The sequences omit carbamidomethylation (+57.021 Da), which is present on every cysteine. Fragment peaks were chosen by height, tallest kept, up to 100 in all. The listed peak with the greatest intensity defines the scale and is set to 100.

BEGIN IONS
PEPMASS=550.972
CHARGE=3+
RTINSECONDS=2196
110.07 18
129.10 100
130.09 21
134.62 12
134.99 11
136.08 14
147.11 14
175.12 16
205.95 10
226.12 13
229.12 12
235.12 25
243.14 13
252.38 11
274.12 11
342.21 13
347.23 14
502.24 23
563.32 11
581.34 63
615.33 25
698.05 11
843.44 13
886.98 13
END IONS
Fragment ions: 129.10 -> y_1-H2O | 581.34 -> y_5 | 235.12 -> int(PH) | 615.33 -> b_5 | 502.24 -> b_4 | 130.09 -> y_1-NH3 | 110.07 -> H immonium | 347.23 -> y_3 | 147.11 -> y_1 | 243.14 -> b_2 | 843.44 -> b_7 | 226.12 -> b_2-NH3 | 342.21 -> b_3 | 229.12 -> int(LD) | 563.32 -> y_5-H2O | 274.12 -> int(CL)
Top hit: NKVCLLDVQPHTVK
Confidence: 99%
Next best: none
PTMs: only the fixed ones
Chemical formula: C72H123N21O21S
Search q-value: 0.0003
Source protein: MAGUK p55 subfamily member 7 (MPP7, Q5T2T1)
Location: 459-472
Taxon: Homo sapiens
Precursor neutral mass: 1649.894 Da
Residues whose order the peaks leave open: N1-K2, L6-D7, V8-Q9, P10-H11, T12-V13

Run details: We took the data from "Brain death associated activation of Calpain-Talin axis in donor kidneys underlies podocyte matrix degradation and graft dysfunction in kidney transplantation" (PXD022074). Source organism: Homo sapiens. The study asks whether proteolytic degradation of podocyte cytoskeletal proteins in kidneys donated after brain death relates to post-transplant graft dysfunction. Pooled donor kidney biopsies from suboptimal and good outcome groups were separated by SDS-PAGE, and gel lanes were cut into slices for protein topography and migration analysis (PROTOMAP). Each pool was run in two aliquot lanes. Sample conditions: run type: fraction series; material: kidney cortex biopsy, pooled; fraction: gel slice 11. The proteins underwent trypsin digestion. These spectra were measured on Q Exactive HF.